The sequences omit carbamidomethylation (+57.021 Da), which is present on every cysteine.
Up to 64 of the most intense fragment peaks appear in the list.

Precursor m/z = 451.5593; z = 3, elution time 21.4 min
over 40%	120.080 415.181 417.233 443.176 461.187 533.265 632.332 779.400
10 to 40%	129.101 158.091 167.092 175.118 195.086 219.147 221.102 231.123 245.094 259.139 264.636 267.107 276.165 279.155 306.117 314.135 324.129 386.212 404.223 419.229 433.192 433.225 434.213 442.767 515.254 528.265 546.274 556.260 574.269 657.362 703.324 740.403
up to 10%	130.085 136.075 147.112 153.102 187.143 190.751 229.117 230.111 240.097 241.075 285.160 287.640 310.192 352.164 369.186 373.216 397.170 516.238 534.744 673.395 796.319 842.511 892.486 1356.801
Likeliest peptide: EHGHIFVEQTR - 0.99
Chemical formula: C59H89N19O18 | Precursor error: -5.3 ppm | Matched intensity: 61% | Backbone bonds with an ion: 9 of 10 | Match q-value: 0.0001 | Precursor neutral mass: 1351.656 Da | Stretches of unproven order: E1-H2
Fragment matches:
| m/z | ion |
|---|---|
| 175.118 | y1 +R |
| 276.165 | y2 +T |
| 404.223 | y3 +Q |
| 533.265 | y4 +E |
| 632.332 | y5 +V |
| 779.400 | y6 +F |
| 892.486 | y7 +I |
| 267.107 | b2 +EH |
| 324.129 | b3 +G |
| 461.187 | b4 +H |
| 574.269 | b5 +I |
| 287.640 | b5 2+ |
| 158.091 | y1-NH3 |
| 259.139 | y2-NH3 |
| 386.212 | y3-H2O |
| 515.254 | y4-H2O |
| 516.238 | y4-NH3 |
| 306.117 | b3-H2O |
| 443.176 | b4-H2O |
| 556.260 | b5-H2O |
| 703.324 | b6-H2O |
| 352.164 | b6-H2O 2+ |
| 433.192 | a4 |
| 546.274 | a5 |
| 167.092 | int(HG-CO) |
| 195.086 | int(HG) |
| 229.117 | int(VE) |
| 230.111 | int(QT) |
| 120.080 | immonium F |

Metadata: The digesting enzyme was trypsin. Measured on Orbitrap Fusion Lumos (HCD).